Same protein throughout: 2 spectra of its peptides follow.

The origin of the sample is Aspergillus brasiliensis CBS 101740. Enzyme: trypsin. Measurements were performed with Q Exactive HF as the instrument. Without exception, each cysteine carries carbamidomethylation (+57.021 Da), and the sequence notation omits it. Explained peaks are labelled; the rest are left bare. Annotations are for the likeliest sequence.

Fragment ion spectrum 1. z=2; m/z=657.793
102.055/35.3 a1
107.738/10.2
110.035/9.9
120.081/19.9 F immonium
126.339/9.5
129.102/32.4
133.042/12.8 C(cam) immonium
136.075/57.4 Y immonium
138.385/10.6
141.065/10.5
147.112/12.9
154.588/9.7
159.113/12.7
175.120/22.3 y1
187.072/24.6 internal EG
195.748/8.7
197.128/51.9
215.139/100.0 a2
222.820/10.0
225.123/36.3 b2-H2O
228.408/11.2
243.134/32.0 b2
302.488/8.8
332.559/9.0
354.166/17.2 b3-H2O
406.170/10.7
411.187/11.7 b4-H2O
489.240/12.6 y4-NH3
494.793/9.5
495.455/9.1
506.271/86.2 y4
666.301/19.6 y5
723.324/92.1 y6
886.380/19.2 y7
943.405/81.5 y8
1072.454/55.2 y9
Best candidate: ELEGYGCPFSR
Estimated probability: 99%

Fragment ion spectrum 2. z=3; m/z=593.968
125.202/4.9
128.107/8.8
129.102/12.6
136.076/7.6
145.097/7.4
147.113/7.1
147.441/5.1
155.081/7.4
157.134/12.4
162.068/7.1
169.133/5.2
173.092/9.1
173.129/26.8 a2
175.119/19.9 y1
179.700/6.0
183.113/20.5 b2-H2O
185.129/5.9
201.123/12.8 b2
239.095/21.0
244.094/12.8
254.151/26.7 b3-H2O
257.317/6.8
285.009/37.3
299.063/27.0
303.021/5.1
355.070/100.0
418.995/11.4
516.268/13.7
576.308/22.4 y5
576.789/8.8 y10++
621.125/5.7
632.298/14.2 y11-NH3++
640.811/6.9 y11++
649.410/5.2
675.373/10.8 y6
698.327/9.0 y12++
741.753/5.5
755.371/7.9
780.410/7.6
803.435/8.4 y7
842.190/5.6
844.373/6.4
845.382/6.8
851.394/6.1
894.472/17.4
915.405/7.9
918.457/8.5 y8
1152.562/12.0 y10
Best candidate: VTAIDQSFDQVGTKDR
Estimated probability: 99%

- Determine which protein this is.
  Succinate dehydrogenase [ubiquinone] flavoprotein subunit, mitochondrial (ASPBRDRAFT_71746, A0A1L9UVK9).

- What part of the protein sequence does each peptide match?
  ELEGYGCPFSR (150-160), VTAIDQSFDQVGTKDR (538-553).

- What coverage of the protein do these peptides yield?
  27 of 646 residues covered (4%).